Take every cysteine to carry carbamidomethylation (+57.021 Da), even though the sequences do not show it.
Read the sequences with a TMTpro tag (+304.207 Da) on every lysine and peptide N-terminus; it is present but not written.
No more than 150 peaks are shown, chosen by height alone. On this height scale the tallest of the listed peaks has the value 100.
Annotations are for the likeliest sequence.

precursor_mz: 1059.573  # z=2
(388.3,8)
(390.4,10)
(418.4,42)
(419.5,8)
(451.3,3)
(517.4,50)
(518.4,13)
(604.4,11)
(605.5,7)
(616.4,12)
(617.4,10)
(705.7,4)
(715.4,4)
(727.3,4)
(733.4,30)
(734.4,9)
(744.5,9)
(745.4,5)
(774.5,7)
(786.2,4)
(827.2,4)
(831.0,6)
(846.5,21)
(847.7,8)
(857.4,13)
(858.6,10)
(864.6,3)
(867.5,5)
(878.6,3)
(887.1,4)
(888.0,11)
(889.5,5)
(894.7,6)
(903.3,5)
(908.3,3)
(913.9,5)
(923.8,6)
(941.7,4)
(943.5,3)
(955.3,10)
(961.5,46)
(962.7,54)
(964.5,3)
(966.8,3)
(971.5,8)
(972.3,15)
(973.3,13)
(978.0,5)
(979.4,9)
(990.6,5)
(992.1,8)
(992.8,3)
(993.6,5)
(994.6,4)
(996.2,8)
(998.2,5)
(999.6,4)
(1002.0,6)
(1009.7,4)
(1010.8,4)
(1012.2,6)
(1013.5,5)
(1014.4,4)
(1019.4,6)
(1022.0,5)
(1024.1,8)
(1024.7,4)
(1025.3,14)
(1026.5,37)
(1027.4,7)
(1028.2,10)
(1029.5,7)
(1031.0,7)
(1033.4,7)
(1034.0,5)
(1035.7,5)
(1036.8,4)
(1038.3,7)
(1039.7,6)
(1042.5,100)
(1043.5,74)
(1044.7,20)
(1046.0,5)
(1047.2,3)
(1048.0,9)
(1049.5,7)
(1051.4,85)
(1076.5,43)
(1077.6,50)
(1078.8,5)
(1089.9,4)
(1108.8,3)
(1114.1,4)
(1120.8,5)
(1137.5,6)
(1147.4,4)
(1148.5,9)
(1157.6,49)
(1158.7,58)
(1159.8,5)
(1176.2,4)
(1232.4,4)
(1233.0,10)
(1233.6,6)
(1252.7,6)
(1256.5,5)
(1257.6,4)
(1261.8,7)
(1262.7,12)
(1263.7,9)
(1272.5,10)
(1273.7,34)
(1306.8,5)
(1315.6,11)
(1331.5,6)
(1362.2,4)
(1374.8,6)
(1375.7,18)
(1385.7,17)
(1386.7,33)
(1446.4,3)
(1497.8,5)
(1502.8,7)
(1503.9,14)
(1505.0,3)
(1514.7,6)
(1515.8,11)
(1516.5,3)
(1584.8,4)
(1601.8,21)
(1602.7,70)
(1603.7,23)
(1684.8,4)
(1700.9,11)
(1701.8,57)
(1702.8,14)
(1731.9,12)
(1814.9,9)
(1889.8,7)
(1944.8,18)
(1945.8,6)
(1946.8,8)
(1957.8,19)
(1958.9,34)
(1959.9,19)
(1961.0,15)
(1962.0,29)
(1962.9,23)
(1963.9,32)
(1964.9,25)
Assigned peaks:
| m/z | ion |
|---|---|
| 388.3 | y3+ |
| 390.4 | a1+ |
| 418.4 | b1+ |
| 419.5 | b1+ isotope |
| 517.4 | b2+ or y4+ |
| 604.4 | b3+ |
| 616.4 | y5+ |
| 715.4 | b4-H2O+ |
| 727.3 | y6-NH3+ |
| 733.4 | b4+ |
| 734.4 | b4+ isotope |
| 744.5 | y6+ |
| 745.4 | y6+ isotope |
| 846.5 | b5+ |
| 847.7 | b5+ isotope |
| 857.4 | y7+ |
| 943.5 | b6-H2O+ |
| 961.5 | b6+ |
| 971.5 | y8+ |
| 1042.5 | y9+ |
| 1043.5 | y9+ isotope |
| 1051.4 | prec-NH3++ |
| 1076.5 | b7+ |
| 1157.6 | y10+ |
| 1261.8 | b9+ |
| 1272.5 | y11+ |
| 1374.8 | b10+ |
| 1385.7 | y12+ |
| 1497.8 | y13-NH3+ |
| 1502.8 | b11+ |
| 1514.7 | y13+ |
| 1601.8 | y14+ or b12+ |
| 1700.9 | y15+ |
Candidate: LVSELDDANLQVENVR, 0.99
PTMs: only the fixed ones; Elemental formula: C84[13C]7H153N23[15N]2O32; Cleavages seen: 11 of 15; From protein: Utrophin (UTRN, P46939); Precursor neutral mass: 2117.131 Da; Order taken from the database: V2-S3, V12-E13, N14-R16

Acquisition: Source organism: Homo sapiens. Urea lysis, reduction/alkylation, LysC/trypsin digestion, TMTpro 16-plex labelling, high-pH RP fractionation (24 proteome fractions; Fe-NTA then TiO2 phosphoenrichment), nanoLC C18 120 min on Orbitrap Fusion Lumos, SPS-MS3 for proteome, HCD MS2 for phosphoproteome. Conditions of this sample: material: cultured cells; health: pancreatic ductal adenocarcinoma (KRAS mutant); extract: total peptides (global proteome); multiplexed conditions: SCH772984 1 uM vs vehicle (DMSO), 1 h and 24 h; fraction: 8. enzyme=trypsin. MS instrument: Orbitrap Fusion Lumos | fragmentation: CID. Low-resolution MS/MS; allow 0.5 m/z on fragment masses.